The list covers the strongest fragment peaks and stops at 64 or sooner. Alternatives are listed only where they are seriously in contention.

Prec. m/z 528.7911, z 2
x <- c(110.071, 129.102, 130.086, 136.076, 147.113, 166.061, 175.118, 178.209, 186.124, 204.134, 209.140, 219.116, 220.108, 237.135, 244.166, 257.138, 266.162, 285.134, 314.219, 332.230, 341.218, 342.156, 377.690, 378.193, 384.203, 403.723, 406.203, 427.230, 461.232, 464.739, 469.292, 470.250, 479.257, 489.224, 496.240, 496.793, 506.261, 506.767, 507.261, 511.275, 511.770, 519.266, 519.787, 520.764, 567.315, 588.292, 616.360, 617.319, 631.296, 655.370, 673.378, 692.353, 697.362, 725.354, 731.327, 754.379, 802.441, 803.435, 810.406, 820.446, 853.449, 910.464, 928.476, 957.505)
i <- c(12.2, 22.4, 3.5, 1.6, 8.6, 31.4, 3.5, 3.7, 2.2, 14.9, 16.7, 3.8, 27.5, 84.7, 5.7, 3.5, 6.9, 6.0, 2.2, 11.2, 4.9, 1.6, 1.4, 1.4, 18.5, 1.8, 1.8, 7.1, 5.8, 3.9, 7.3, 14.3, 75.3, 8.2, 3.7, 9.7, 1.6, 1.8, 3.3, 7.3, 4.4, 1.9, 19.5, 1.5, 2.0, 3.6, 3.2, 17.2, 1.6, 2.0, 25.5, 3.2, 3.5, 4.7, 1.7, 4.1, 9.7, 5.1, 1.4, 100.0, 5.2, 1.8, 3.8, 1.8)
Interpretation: VHFGFHKGK, confident
PTMs: none
Formula: C51H73N15O10
Theoretical neutral mass: 1055.5665 Da
Mass error: +1.1 ppm
Explained intensity: 73%
Bonds covered: 8 of 8
Neutral mass: 1055.568 Da
Residues the ladder does not order: none
Ion assignments: immonium H at 110.071; y1-H2O at 129.102; y1-NH3 at 130.086; y1 at 147.113; y2-H2O at 186.124; y2 at 204.134; a2 at 209.140; b2 at 237.135; int HF-CO at 257.138; int HK at 266.162; int HF at 285.134; y3-H2O at 314.219; y3 at 332.230; int HFG at 342.156; b3 at 384.203; b7 2+ at 427.230; y4 at 469.292; int GFHK at 470.250; y8 2+ at 479.257; int HFGF at 489.224; p-H2O 2+ at 519.787; b5 at 588.292; y5 at 616.360; y6 at 673.378; a6 at 697.362; b6 at 725.354; y7 at 820.446; b7 at 853.449; b8 at 910.464; y8 at 957.505

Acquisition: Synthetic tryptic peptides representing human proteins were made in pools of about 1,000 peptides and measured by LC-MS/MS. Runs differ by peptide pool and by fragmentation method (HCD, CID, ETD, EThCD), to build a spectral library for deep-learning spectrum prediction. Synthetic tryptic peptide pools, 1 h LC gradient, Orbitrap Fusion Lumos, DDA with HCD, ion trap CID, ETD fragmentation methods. Fragmentation was carried out by HCD. Source: synthetic peptides.